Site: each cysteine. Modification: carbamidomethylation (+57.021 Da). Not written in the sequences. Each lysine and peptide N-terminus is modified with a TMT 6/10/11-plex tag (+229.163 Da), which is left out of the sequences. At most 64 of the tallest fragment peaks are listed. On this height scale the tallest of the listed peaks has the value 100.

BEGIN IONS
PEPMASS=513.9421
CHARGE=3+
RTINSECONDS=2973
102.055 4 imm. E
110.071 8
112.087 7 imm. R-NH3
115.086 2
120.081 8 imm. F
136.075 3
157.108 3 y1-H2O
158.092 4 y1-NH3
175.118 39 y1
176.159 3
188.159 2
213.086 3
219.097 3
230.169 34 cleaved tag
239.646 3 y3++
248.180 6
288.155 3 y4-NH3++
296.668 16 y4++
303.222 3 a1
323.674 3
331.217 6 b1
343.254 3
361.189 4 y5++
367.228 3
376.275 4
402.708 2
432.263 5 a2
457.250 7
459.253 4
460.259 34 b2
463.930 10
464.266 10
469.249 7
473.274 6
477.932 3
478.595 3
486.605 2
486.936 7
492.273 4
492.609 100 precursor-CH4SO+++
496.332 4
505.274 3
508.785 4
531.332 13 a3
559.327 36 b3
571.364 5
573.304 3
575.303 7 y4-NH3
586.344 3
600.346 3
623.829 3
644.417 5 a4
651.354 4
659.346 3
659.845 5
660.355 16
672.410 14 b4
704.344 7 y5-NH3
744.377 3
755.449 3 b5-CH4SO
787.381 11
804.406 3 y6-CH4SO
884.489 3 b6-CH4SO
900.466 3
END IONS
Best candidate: TEVLM[Oxidation]ENFRR
Probability correct: 0.99
Chemical formula: C63[13C]4H111N18[15N]O20S
Monoisotopic mass: 1538.8078 Da
Matched intensity: 67%
Measured neutral mass: 1538.804 Da
Residues the ladder does not order: F8-R9

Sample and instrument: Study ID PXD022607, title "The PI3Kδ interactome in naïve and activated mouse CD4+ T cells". The sample material stems from Mus musculus. The sample: material: CD4+ T cell blasts; extract: streptavidin affinity purification; mixed: p110δ-AviTag vs control pull-down, unstimulated vs TCR-stimulated. Cleavage enzyme: trypsin. Instrument and fragmentation method: Q Exactive Plus, HCD.